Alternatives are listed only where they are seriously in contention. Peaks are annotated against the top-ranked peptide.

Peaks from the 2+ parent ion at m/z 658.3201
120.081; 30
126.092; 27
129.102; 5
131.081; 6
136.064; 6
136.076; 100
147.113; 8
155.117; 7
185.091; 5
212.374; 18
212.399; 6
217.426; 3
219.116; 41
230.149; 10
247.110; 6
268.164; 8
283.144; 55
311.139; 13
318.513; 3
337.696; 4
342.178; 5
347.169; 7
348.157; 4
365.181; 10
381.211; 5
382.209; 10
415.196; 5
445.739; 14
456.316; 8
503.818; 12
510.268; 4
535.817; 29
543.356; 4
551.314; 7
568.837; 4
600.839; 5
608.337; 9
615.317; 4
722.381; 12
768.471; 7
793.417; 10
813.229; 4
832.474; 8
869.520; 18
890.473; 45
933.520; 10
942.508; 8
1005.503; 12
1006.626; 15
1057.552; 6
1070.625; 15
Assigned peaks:
120.081 → imm F
126.092 → imm K(ac)-NH3
129.102 → y1-H2O
136.076 → imm Y
147.113 → y1
283.144 → a2
311.139 → b2
342.178 → internal NGK(+42.01)
381.211 → y3
445.739 → y8++
510.268 → internal PANGK(+42.01)
551.314 → y4
608.337 → y5
722.381 → y6
793.417 → y7
890.473 → y8
1005.503 → y9
Putative peptide: YFDPANGK(+42.01)FSK
Confidence in the match: almost certain
Other contenders: -
Mods: acetylation on K8
Mass error: +0.9 ppm
Protein: Elongation factor 2 (Eef2, P58252)
Residues: 265-275

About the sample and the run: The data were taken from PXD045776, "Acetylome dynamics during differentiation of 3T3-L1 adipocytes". Source species: Mus musculus. Proteins were cut into peptides with trypsin. Spectra were acquired on Q Exactive HF.